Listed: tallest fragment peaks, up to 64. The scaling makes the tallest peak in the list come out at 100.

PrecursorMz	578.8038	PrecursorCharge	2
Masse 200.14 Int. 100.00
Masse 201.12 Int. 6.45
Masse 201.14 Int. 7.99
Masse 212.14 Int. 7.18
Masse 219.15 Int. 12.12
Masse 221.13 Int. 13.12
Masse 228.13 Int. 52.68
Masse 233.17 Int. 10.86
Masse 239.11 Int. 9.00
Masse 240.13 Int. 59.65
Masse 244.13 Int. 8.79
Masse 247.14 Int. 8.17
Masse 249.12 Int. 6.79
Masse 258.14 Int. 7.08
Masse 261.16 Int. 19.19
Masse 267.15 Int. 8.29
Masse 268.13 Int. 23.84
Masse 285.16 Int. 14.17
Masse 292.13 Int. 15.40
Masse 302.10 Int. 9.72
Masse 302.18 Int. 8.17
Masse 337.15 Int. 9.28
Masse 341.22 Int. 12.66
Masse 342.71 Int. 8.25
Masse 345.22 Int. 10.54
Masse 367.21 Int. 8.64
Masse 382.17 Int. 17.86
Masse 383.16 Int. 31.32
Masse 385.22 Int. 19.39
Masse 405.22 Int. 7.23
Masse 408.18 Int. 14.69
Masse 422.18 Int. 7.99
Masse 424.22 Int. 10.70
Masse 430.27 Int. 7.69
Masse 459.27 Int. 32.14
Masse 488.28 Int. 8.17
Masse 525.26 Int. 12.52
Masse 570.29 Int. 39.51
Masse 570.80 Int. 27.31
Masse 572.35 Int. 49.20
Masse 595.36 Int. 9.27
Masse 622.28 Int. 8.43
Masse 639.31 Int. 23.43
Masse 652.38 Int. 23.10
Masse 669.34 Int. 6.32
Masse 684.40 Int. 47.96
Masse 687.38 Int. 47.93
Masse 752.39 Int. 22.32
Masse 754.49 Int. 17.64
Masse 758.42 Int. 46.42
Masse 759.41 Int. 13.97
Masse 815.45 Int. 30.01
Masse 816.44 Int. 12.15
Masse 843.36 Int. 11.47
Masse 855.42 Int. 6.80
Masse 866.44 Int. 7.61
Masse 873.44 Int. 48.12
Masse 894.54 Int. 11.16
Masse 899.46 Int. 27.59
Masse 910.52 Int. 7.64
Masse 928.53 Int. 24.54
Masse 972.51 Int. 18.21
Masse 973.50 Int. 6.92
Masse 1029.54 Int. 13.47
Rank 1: GTVFINTYNK
Confidence in the match: 99%
Monoisotopic mass: 1155.5924 Da
Mass error: +0.5 ppm
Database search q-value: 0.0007
Neutral mass: 1155.593 Da
Fragment annotation:
Masse 200.14 Int. 100.00 [?]
Masse 201.12 Int. 6.45 [?]
Masse 201.14 Int. 7.99 [?]
Masse 212.14 Int. 7.18 [?]
Masse 219.15 Int. 12.12 [?]
Masse 221.13 Int. 13.12 [?]
Masse 228.13 Int. 52.68 [?]
Masse 233.17 Int. 10.86 [?]
Masse 239.11 Int. 9.00 [?]
Masse 240.13 Int. 59.65 [b3-H2O]
Masse 244.13 Int. 8.79 [y2-NH3]
Masse 247.14 Int. 8.17 [?]
Masse 249.12 Int. 6.79 [?]
Masse 258.14 Int. 7.08 [b3]
Masse 261.16 Int. 19.19 [y2]
Masse 267.15 Int. 8.29 [?]
Masse 268.13 Int. 23.84 [?]
Masse 285.16 Int. 14.17 [?]
Masse 292.13 Int. 15.40 [?]
Masse 302.10 Int. 9.72 [?]
Masse 302.18 Int. 8.17 [?]
Masse 337.15 Int. 9.28 [?]
Masse 341.22 Int. 12.66 [?]
Masse 342.71 Int. 8.25 [?]
Masse 345.22 Int. 10.54 [?]
Masse 367.21 Int. 8.64 [?]
Masse 382.17 Int. 17.86 [?]
Masse 383.16 Int. 31.32 [?]
Masse 385.22 Int. 19.39 [?]
Masse 405.22 Int. 7.23 [b4]
Masse 408.18 Int. 14.69 [?]
Masse 422.18 Int. 7.99 [?]
Masse 424.22 Int. 10.70 [y3]
Masse 430.27 Int. 7.69 [?]
Masse 459.27 Int. 32.14 [?]
Masse 488.28 Int. 8.17 [?]
Masse 525.26 Int. 12.52 [y4]
Masse 570.29 Int. 39.51 [parent-NH3^2+]
Masse 570.80 Int. 27.31 [?]
Masse 572.35 Int. 49.20 [?]
Masse 595.36 Int. 9.27 [?]
Masse 622.28 Int. 8.43 [y5-NH3]
Masse 639.31 Int. 23.43 [y5]
Masse 652.38 Int. 23.10 [?]
Masse 669.34 Int. 6.32 [?]
Masse 684.40 Int. 47.96 [?]
Masse 687.38 Int. 47.93 [?]
Masse 752.39 Int. 22.32 [y6]
Masse 754.49 Int. 17.64 [?]
Masse 758.42 Int. 46.42 [?]
Masse 759.41 Int. 13.97 [?]
Masse 815.45 Int. 30.01 [?]
Masse 816.44 Int. 12.15 [?]
Masse 843.36 Int. 11.47 [?]
Masse 855.42 Int. 6.80 [?]
Masse 866.44 Int. 7.61 [?]
Masse 873.44 Int. 48.12 [?]
Masse 894.54 Int. 11.16 [?]
Masse 899.46 Int. 27.59 [y7]
Masse 910.52 Int. 7.64 [?]
Masse 928.53 Int. 24.54 [?]
Masse 972.51 Int. 18.21 [?]
Masse 973.50 Int. 6.92 [?]
Masse 1029.54 Int. 13.47 [?]

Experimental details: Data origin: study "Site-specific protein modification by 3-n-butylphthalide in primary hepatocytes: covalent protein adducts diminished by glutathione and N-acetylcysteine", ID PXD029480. Material from Rattus norvegicus was analysed. The peptides come from proteins digested with trypsin. Analysis was carried out on Q Exactive HF-X.